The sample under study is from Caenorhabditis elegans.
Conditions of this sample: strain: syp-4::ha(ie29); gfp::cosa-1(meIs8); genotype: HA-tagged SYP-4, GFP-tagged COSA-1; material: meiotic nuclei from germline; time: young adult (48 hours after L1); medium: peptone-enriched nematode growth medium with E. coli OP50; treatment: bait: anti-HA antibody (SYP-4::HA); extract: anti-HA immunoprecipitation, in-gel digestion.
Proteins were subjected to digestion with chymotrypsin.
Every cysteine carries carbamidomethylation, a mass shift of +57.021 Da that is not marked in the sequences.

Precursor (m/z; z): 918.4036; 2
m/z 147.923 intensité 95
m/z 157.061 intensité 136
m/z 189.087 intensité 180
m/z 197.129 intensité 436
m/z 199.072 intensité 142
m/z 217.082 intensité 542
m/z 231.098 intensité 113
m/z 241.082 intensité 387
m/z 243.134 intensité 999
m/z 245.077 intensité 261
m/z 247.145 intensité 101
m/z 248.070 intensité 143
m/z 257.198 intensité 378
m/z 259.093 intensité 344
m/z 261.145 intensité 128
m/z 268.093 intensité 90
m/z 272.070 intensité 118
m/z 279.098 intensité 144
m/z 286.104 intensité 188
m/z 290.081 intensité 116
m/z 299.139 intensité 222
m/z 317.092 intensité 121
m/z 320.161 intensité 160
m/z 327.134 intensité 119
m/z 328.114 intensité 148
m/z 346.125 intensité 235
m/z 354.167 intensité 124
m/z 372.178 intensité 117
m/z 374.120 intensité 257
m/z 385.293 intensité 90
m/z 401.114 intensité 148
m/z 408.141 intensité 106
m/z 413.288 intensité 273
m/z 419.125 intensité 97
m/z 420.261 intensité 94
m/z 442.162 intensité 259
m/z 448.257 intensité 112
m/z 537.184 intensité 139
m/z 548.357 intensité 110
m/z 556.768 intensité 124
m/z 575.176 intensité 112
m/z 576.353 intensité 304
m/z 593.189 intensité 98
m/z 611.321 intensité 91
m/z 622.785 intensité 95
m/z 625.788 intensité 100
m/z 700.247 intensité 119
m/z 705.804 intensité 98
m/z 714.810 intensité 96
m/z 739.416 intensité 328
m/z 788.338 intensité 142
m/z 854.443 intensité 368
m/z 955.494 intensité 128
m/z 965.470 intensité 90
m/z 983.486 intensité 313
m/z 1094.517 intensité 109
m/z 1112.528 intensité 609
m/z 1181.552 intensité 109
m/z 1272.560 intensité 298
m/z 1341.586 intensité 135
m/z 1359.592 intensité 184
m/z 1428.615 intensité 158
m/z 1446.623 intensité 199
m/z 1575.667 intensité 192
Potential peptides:
- KKGVYYDEECSSEEL: 0.99
PTMs: only the fixed ones | Molecular formula: C78H118N18O31S | Mass error: -0.3 ppm | Bond coverage: 11 of 14 | Protein match: Cathepsin L-like (cpl-1, O45734) | Protein's organism: Caenorhabditis elegans | Neutral mass: 1834.793 Da | Stretches of unproven order: G3-V4, E14-L15
Interpreted peaks: 243.134 (y_2-H2O); 1112.528 (b_9); 217.082 (internal SE); 241.082 (internal EE-H2O); 257.198 (b_2); 854.443 (b_7); 259.093 (internal EE); 739.416 (b_6); 983.486 (b_8); 576.353 (b_5); 1272.560 (b_10); 413.288 (b_4); 245.077 (internal DE); 442.162 (internal YYD); 374.120 (internal DEE); 346.125 (internal SEE); 299.139 (internal YY-CO); 1446.623 (b_12); 1575.667 (b_13); 1359.592 (b_11); 189.087 (internal SE-CO); 320.161 (internal GVY); 1428.615 (b_12-H2O); 328.114 (internal SEE-H2O); 401.114 (internal EEC-H2O); 279.098 (internal YD); 248.070 (internal CS); 788.338 (b_13^2+); 199.072 (internal SE-H2O); 537.184 (internal YDEE); 1341.586 (b_11-H2O); 955.494 (a_8); 261.145 (y_2); 556.768 (b_9^2+); 327.134 (internal YY); 272.070 (internal EC-H2O); 372.178 (y_3-H2O); 290.081 (internal EC); 231.098 (internal EE-CO); 448.257 (internal KGVY); 548.357 (a_5); 1094.517 (b_9-H2O); 408.141 (internal YDE); 419.125 (internal EEC); 714.810 (b_12-H2O^2+); 965.470 (b_8-H2O); 385.293 (a_4)